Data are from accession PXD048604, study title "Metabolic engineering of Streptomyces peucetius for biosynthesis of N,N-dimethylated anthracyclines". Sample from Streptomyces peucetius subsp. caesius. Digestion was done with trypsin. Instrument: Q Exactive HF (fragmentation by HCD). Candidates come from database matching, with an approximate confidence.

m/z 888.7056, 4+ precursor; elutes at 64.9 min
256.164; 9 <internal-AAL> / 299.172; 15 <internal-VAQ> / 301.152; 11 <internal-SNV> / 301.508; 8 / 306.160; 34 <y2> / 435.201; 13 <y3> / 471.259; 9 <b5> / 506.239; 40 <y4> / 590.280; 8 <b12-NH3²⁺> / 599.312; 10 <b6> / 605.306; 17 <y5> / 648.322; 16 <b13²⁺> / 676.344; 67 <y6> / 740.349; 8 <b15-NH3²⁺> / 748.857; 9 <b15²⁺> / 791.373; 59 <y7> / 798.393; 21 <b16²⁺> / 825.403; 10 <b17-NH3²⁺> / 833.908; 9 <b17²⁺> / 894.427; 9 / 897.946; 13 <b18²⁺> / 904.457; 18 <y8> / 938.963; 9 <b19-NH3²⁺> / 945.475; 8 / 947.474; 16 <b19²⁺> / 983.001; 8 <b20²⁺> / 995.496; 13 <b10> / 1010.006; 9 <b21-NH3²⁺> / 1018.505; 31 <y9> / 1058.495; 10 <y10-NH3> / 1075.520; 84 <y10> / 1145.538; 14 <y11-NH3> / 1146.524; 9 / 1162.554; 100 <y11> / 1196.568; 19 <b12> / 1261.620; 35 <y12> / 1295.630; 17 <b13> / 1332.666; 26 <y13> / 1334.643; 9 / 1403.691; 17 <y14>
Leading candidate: AATNLQSHATSNVSNVAQVAALAAVSGNLDAVAEMR (0.99)
Elemental formula: C147H247N47O53S
Monoisotopic mass: 3550.7798 Da
Bonds covered: 24 of 35
Measured neutral mass: 3550.793 Da